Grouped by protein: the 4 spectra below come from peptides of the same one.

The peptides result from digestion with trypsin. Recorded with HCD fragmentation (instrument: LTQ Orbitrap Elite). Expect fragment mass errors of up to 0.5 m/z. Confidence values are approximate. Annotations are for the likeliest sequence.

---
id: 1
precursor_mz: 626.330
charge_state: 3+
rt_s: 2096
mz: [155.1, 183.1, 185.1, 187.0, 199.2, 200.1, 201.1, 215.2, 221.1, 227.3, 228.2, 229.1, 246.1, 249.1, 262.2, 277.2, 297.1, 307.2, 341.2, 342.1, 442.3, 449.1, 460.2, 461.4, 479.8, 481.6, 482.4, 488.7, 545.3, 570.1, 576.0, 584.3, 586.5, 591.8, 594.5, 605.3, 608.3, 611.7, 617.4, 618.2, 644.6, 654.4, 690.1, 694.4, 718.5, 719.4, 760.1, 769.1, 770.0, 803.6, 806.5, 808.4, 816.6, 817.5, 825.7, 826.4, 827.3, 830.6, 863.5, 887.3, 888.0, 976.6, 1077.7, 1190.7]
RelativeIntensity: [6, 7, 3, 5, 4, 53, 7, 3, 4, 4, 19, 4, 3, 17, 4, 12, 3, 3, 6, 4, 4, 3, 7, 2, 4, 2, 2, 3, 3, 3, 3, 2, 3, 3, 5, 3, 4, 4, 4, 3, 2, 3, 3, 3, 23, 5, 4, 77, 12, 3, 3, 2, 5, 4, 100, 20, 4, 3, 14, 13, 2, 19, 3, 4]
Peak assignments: a2 = 200.1 | b2 = 228.2 | y2 = 262.2 | b3 = 341.2 | b4 = 442.3 | y4 = 460.2 | y13 2+ = 718.5 | y14 2+ = 769.1 | b15 2+ = 808.4 | y15 2+ = 825.7
Rank 1: NIITGATVERTFNPTDK (99%)

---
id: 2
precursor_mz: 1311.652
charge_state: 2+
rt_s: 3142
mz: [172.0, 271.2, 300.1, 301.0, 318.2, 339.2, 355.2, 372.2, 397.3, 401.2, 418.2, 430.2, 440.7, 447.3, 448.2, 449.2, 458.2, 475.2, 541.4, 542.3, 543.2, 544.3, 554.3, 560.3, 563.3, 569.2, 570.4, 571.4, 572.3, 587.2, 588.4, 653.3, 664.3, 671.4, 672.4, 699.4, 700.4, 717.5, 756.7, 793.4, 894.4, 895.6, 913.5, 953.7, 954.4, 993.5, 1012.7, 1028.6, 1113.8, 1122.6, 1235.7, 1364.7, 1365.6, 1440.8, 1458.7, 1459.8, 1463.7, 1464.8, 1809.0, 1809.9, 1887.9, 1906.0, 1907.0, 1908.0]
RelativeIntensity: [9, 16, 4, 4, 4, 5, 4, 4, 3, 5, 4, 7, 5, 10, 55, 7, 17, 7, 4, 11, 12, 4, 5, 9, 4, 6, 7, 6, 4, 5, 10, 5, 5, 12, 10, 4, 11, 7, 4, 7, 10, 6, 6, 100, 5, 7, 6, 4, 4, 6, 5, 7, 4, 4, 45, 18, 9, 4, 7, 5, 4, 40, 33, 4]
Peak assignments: b2 = 172.0 | b3 = 271.2 | b4-NH3 = 401.2 | b4 = 418.2 | y4-H2O = 430.2 | a5 = 447.3 | y4 = 448.2 | y4 M+1 = 449.2 | b5-NH3 = 458.2 | b5 = 475.2 | a6 = 560.3 | y5 = 563.3 | b6-H2O = 570.4 | b6 = 588.4 | y6 = 664.3 | b7-H2O = 699.4 | b7-NH3 = 700.4 | b7 = 717.5 | y7 = 793.4 | y8 or b9-NH3 = 894.4 | y17 2+ = 953.7 | y9 = 993.5 | b10 = 1012.7 | y10 = 1122.6 | y11 = 1235.7 | y12 = 1364.7 | y12 M+1 = 1365.6 | y13 = 1463.7 | y13 M+1 = 1464.8 | y16 = 1809.0 | y16 M+1 = 1809.9 | y17-H2O = 1887.9 | y17 = 1906.0 | y17 M+1 = 1907.0
Rank 1: GNVFGIEPPTFVELEVTETDPGFK (99%)

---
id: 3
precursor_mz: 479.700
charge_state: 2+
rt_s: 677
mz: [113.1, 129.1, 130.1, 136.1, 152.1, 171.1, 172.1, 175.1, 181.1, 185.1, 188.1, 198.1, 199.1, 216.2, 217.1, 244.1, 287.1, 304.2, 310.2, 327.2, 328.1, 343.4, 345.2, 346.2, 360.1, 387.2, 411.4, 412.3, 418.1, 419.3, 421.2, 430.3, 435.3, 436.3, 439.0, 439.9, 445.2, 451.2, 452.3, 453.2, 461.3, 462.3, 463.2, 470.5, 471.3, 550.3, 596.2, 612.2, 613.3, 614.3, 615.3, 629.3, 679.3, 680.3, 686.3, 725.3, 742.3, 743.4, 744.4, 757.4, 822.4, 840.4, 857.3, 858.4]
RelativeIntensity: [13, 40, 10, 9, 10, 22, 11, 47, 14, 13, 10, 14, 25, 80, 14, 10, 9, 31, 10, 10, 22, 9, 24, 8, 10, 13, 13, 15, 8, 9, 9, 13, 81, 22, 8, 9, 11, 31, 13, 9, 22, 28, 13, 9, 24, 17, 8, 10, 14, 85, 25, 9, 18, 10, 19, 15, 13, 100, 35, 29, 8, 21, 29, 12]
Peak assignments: immonium Y = 136.1 | y1 = 175.1 | a2 = 188.1 | b2-H2O = 198.1 | b2-NH3 = 199.1 | b2 = 216.2 | y2-NH3 = 287.1 | y2 = 304.2 | b3-H2O = 327.2 | b3-NH3 = 328.1 | b3 = 345.2 | y3 = 451.2 | y3 M+1 = 452.3 | y4 = 614.3 | y4 M+1 = 615.3 | y5-H2O = 725.3 | y5 = 743.4 | y5 M+1 = 744.4 | y6 = 857.3 | y6 M+1 = 858.4
Rank 1: TNEYM[+15.9949]ER (99%)

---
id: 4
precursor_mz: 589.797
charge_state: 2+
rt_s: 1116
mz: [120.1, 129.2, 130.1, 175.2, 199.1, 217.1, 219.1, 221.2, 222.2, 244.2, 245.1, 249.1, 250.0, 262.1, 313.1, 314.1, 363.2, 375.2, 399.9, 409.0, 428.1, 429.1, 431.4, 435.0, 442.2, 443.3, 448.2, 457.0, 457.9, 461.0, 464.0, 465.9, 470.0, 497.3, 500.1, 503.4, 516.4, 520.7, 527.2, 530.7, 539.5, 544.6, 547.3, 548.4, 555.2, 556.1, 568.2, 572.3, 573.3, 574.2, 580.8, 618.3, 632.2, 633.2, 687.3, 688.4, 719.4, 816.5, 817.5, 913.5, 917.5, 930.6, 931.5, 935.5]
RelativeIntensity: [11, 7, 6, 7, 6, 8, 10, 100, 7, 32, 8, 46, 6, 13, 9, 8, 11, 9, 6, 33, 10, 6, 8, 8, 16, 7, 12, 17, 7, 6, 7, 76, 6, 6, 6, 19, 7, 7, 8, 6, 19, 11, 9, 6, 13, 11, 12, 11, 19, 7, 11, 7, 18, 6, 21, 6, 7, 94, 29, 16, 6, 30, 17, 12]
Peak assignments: immonium F = 120.1 | y1-H2O = 129.2 | a2 = 221.2 | y2 = 244.2 | b2 = 249.1 | b3 = 363.2 | y3 = 375.2 | y7 2+ = 409.0 | b4-H2O = 442.2 | y8 2+ = 465.9 | y4 = 503.4 | y9 2+ = 539.5 | prec-H2O 2+ = 580.8 | y5 = 618.3 | y6 = 719.4 | y7 = 816.5 | y7 M+1 = 817.5 | y8-NH3 = 913.5 | b8-H2O = 917.5 | y8 = 930.6 | y8 M+1 = 931.5 | b8 = 935.5
Rank 1: TFNPTDKMPK (99%)

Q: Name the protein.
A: Elongation factor P (efp, B8I3C7, Ruminiclostridium cellulolyticum).

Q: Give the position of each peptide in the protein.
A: NIITGATVERTFNPTDK (43-59), TFNPTDKMPK (53-62), GNVFGIEPPTFVELEVTETDPGFK (118-141), TNEYMER (178-184).

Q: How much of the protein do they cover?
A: 27% coverage, from 51 of 186 residues.